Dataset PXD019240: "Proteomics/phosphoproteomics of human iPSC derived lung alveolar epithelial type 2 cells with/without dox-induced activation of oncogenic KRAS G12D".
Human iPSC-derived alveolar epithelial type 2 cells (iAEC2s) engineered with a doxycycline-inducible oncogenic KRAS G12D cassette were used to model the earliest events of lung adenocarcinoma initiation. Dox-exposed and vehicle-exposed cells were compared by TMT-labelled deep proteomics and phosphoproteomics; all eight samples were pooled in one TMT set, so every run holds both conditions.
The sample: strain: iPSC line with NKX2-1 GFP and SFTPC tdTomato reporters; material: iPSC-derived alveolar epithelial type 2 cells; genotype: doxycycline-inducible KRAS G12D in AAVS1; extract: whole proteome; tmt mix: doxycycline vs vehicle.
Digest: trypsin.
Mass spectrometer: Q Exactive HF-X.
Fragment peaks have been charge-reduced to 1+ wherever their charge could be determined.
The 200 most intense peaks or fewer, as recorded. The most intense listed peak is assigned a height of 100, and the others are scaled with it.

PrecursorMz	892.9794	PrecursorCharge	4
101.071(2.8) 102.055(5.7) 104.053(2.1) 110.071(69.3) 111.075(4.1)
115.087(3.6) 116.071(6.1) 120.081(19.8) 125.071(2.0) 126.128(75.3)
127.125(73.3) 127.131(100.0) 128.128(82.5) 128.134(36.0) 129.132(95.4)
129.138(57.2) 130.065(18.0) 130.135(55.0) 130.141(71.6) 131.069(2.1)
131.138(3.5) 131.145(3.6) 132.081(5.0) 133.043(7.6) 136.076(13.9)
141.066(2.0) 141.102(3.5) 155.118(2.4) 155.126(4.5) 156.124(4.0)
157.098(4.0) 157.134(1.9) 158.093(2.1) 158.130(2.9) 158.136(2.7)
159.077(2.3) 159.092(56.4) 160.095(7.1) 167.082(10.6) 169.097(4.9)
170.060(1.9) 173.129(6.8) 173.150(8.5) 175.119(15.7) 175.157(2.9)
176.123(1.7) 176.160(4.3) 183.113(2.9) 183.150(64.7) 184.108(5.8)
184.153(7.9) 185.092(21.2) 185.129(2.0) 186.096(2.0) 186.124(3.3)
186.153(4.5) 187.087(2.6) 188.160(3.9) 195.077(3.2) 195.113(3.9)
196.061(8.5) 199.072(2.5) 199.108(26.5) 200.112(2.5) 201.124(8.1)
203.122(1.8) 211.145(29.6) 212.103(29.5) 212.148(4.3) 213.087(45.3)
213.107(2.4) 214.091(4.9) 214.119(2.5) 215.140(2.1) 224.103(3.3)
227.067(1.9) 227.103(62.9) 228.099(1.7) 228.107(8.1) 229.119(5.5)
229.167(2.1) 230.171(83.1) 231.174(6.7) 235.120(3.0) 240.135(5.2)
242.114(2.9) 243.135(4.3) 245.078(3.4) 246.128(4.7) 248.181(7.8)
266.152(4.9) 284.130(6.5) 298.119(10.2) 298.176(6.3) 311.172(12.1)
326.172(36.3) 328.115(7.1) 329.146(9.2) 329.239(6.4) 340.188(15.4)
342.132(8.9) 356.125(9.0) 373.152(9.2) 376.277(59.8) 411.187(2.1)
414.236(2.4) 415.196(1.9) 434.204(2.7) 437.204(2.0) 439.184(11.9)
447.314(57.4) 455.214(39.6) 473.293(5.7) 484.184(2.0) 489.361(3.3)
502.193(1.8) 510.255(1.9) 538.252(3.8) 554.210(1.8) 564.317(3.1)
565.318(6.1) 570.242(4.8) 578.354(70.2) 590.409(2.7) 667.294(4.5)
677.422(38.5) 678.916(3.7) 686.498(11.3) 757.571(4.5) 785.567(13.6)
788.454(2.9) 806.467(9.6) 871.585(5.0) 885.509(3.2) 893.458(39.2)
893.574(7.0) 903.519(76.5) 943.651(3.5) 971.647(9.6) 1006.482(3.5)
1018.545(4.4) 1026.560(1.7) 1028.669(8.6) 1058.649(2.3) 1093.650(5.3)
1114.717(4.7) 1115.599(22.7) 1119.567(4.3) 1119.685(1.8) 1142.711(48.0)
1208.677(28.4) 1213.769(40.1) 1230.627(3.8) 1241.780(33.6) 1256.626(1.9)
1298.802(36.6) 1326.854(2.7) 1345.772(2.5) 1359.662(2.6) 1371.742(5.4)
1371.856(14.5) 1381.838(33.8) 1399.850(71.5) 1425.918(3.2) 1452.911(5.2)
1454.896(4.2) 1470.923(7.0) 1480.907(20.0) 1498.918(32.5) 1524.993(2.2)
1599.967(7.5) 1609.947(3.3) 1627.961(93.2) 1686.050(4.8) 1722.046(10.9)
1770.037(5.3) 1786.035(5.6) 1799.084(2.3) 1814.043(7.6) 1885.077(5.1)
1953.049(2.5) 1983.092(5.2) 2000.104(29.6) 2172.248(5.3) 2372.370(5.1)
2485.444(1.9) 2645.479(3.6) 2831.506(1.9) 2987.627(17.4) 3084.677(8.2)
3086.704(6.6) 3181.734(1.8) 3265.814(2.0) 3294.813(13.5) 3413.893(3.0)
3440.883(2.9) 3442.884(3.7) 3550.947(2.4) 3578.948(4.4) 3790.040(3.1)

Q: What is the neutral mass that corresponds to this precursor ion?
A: Evaluating 4 × (m/z − 1.00728) gives 3567.888 Da.

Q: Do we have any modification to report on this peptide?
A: Yes. Modification list: a TMT 6/10/11-plex tag on the N-terminus, a TMT 6/10/11-plex tag on K2 and a TMT 6/10/11-plex tag on K26.

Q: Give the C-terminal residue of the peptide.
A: Lysine (K)

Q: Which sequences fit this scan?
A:
1. [+229.1629]-VK[+229.1629]VWGNVGTVEWADPIEDPDPEVMAK[+229.1629] (prob. 99%)

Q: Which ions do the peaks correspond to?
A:
102.055,immonium E
104.053,immonium M
126.128,reporter ion
127.125,reporter ion
127.131,reporter ion
128.128,reporter ion
128.134,reporter ion
129.132,reporter ion
129.138,reporter ion
130.135,reporter ion
130.141,reporter ion
131.138,reporter ion
131.145,reporter ion
141.066,GT-H2O internal
157.098,VG internal
159.077,GT internal
159.092,immonium W
160.095,immonium W 13C
173.129,TV-CO internal
183.113,TV-H2O internal
183.150,PI-CO internal
184.153,PI-CO internal 13C
185.092,DP-CO internal
186.096,DP-CO internal 13C
186.124,NV-CO internal
199.108,PE-CO internal
200.112,PE-CO internal 13C
201.124,TV internal
211.145,PI internal
212.148,PI internal 13C
213.087,DP internal
214.091,DP internal 13C
214.119,NV internal
215.140,IE-CO internal
227.067,ED-H2O internal
227.103,PE internal
228.107,PE internal 13C
229.119,VE internal
230.171,intact tag
231.174,intact tag 13C
243.135,IE internal
245.078,ED internal
326.172,DPI internal
328.115,DPD internal
329.239,b1
340.188,PIE internal
342.132,EDP internal
373.152,WAD internal
376.277,y1
415.196,VEW internal
439.184,PDPE internal
447.314,y2
455.214,DPIE internal
502.193,EWAD internal
538.252,PDPEV internal
578.354,y3
667.294,PIEDPD internal
677.422,y4
686.498,b2
757.571,a3
785.567,b3
788.454,y5-H2O
806.467,y5
885.509,y6-H2O
903.519,y6
943.651,a4
971.647,b4
1018.545,y7
1028.669,b5
1114.717,a6
1115.599,y8
1142.711,b6
1230.627,y9
1241.780,b7
1298.802,b8
1359.662,y10
1371.856,a9
1381.838,b9-H2O
1399.850,b9
1470.923,a10
1480.907,b10-H2O
1498.918,b10
1599.967,a11
1609.947,b11-H2O
1627.961,b11
1786.035,a12
1814.043,b12
1885.077,b13
1983.092,b14-NH3
2000.104,b14

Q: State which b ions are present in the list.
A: b1, b2, b3, b4, b5, b6, b7, b8, b9, b10, b11, b12, b13 and b14.

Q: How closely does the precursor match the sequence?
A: The calculated value is m/z 892.9796, and the resulting error is -0.2 ppm.